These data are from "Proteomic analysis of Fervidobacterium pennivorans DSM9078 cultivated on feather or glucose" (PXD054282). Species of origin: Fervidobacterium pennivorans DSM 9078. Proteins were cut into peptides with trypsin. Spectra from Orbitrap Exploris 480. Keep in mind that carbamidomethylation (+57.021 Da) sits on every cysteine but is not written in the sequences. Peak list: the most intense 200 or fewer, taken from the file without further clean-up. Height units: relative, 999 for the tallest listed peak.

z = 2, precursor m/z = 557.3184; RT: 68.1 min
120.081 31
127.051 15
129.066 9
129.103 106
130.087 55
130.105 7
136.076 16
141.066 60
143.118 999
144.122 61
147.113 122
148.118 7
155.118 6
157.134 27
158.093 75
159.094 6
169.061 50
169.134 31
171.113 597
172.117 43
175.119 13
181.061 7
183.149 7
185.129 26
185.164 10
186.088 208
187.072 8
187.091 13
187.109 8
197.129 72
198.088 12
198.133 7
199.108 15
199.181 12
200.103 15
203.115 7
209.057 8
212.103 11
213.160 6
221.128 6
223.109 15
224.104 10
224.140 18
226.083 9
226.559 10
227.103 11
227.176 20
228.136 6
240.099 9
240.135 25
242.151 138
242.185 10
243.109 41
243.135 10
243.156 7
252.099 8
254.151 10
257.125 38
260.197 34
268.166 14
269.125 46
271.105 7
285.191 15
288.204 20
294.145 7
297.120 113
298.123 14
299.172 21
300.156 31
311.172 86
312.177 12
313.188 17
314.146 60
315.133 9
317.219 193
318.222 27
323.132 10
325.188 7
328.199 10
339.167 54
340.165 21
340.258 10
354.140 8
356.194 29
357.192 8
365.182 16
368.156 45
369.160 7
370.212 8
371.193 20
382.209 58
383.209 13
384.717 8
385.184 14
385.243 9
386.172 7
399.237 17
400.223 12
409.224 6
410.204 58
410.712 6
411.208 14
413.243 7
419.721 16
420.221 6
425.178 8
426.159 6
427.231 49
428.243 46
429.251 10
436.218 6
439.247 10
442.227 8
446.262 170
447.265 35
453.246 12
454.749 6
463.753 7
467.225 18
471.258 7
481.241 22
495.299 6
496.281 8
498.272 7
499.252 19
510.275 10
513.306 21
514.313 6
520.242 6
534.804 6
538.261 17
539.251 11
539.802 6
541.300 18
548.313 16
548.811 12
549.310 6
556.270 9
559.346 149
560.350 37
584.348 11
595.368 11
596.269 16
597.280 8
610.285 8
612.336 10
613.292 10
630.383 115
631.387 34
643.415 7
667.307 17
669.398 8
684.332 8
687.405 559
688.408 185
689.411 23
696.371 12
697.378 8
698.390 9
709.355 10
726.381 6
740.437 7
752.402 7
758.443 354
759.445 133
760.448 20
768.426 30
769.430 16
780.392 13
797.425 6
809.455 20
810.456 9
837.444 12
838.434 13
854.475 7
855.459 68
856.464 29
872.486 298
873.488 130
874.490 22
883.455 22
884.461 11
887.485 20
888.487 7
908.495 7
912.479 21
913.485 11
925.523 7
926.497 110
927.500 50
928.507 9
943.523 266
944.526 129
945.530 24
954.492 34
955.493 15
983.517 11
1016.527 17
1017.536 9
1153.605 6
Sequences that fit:
#1 GLANAGAIEGLK, probability 99%
Chemical formula: C48H84N14O16
Monoisotopic mass: 1112.6190 Da
Precursor mass error: +2.9 ppm
Explained intensity: 78%
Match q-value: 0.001
Species: Fervidobacterium pennivorans
Precursor neutral mass: 1112.622 Da
Order taken from the database: G1-L2
Marked peaks:
ion	m/z
int AG	129.066
y1-H2O	129.103
y1-NH3	130.087
y1-H2O isotope	130.105
a2	143.118
a2 isotope	144.122
y1	147.113
y1 isotope	148.118
int LA-CO	157.134
int AN-CO	158.093
int AN-CO isotope	159.094
int EG-H2O	169.061
b2	171.113
b2 isotope	172.117
int LA	185.129
int AN	186.088
int EG	187.072
int AN isotope	187.091
int AGA	200.103
b3-H2O	224.140
b3	242.151
y2-H2O	242.185
int NAG	243.109
int IE	243.135
int ANA	257.125
y2	260.197
int LAN	299.172
int IEG	300.156
int AGAI	313.188
int ANAG	314.146
y3	317.219
y3 isotope	318.222
a4	328.199
b4-NH3	339.167
b4	356.194
int LANA	370.212
int GAIE	371.193
a5	399.237
b5-H2O	409.224
b5-NH3	410.204
b5-NH3 isotope	411.208
int IEGL	413.243
b5	427.231
y4	446.262
y4 isotope	447.265
y10-NH3^2+	463.753
b6-NH3	467.225
b7-NH3	538.261
precursor-H2O^2+	548.313
precursor-H2O^2+ isotope	548.811
precursor-H2O^2+ 2nd isotope	549.310
y5	559.346
y5 isotope	560.350
y6	630.383
y6 isotope	631.387
y7-H2O	669.398
y7	687.405
y7 isotope	688.408
y7 2nd isotope	689.411
y8-H2O	740.437
y8	758.443
y8 isotope	759.445
y8 2nd isotope	760.448
b9-NH3	780.392
b9	797.425
y9-H2O	854.475
y9-NH3	855.459
y9-NH3 isotope	856.464
y9	872.486
y9 isotope	873.488
y9 2nd isotope	874.490
y10-NH3	926.497
y10-NH3 isotope	927.500
y10-NH3 2nd isotope	928.507
y10	943.523
y10 isotope	944.526
y10 2nd isotope	945.530